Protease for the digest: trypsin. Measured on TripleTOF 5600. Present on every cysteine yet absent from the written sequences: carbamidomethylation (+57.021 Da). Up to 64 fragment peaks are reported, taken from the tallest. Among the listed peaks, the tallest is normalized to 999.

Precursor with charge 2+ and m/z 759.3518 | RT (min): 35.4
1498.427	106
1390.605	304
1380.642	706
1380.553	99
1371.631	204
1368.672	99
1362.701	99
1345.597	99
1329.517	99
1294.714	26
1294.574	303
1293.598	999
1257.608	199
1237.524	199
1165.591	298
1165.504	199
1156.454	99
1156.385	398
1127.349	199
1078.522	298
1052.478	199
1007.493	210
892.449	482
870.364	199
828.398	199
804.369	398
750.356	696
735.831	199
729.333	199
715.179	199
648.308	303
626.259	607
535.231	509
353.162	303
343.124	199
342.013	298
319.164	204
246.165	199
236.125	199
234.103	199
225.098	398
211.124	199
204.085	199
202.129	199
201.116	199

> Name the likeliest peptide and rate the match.
#1 HSGASADIMLSEGDK (99%)

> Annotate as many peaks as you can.
b2: 225.098
y3: 319.164
b4: 353.162
y5: 535.231
b7: 626.259
y6: 648.308
parent-H2O++: 750.356
b9: 870.364
y8: 892.449
y9: 1007.493
b11-H2O: 1052.478
y10: 1078.522
y13: 1293.598
y14: 1380.642

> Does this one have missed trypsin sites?
None.

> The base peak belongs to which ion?
The annotation at m/z 1293.598 is y13, which stands for the last 13 residues (GASADIMLSEGDK), charge 1+.

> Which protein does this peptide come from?
Persulfide dioxygenase ETHE1, mitochondrial (A0A8C7SHX1), residues 142 to 156; the same sequence is also encoded elsewhere (other genes: 1).

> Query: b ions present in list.
b2, b4, b7 and b9.